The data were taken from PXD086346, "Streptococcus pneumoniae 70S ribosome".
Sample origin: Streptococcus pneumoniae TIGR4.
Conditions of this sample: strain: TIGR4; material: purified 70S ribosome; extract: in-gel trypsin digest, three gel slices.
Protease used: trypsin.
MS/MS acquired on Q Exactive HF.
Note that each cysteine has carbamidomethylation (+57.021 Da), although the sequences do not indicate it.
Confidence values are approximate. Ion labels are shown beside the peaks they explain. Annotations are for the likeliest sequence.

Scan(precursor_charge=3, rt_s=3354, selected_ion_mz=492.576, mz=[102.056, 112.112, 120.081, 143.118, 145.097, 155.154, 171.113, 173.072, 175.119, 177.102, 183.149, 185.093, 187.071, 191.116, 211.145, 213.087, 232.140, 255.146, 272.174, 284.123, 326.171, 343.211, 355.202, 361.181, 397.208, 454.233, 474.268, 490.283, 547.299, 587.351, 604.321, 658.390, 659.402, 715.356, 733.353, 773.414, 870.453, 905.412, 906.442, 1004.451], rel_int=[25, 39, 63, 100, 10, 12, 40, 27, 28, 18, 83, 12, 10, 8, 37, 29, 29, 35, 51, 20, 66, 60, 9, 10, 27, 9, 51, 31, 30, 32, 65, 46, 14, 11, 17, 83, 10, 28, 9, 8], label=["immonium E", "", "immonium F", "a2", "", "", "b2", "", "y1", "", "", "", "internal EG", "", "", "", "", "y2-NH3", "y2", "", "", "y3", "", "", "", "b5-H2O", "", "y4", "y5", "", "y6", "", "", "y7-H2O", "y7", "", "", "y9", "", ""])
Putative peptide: GLETAVGDEGGFAPR
How sure: confident
Other contenders: none found
Theoretical neutral mass: 1474.7052 Da; Intensity explained: 47%; Bonds covered: 9 of 14; Protein: Enolase (eno, Q97QS2); Protein's organism: Streptococcus pneumoniae; Neutral mass: 1474.706 Da